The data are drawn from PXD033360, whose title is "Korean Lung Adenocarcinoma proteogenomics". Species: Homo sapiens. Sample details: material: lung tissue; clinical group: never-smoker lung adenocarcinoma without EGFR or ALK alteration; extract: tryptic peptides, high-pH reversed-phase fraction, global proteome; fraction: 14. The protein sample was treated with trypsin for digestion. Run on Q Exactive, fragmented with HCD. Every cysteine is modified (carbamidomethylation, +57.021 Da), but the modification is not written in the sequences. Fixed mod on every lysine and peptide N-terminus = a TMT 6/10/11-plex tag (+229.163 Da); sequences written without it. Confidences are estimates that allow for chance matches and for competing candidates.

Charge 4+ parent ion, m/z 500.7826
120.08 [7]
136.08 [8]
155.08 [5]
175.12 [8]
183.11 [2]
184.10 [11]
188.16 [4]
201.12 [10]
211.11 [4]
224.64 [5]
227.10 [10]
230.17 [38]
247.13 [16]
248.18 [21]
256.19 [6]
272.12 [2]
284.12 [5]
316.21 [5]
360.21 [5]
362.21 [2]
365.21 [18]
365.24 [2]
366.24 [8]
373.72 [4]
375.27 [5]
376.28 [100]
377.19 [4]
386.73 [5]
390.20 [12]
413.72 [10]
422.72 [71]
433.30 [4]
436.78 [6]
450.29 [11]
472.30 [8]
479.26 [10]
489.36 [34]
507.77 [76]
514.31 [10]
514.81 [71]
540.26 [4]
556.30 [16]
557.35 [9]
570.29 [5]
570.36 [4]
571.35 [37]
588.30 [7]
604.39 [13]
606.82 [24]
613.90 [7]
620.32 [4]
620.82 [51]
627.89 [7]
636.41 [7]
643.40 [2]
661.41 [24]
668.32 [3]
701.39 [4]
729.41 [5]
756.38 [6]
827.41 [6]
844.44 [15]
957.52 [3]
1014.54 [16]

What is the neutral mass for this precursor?
A neutral mass of 1999.101 Da follows from (m/z − 1.00728) × 4.

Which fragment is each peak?
* 155.08 = internal GP
* 227.10 = internal PE
* 230.17 = whole tag
* 272.12 = internal VGD
* 284.12 = internal GPE
* 365.21 = b4 2+
* 376.28 = y1
* 413.72 = b5-H2O 2+
* 422.72 = b5 2+
* 479.26 = b6 2+
* 489.36 = y2
* 507.77 = b7 2+
* 556.30 = b8 2+
* 604.39 = y3
* 620.82 = b9 2+
* 643.40 = y4-H2O
* 661.41 = y4
* 729.41 = b4
* 756.38 = b12 2+
* 827.41 = b5-NH3
* 844.44 = b5
* 957.52 = b6
* 1014.54 = b7

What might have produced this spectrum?
REVDDLGPEVGDIK (confidence 99%)

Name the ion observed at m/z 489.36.
The peak at m/z 489.36 is y2: the last 2 residues (IK), charge 1+.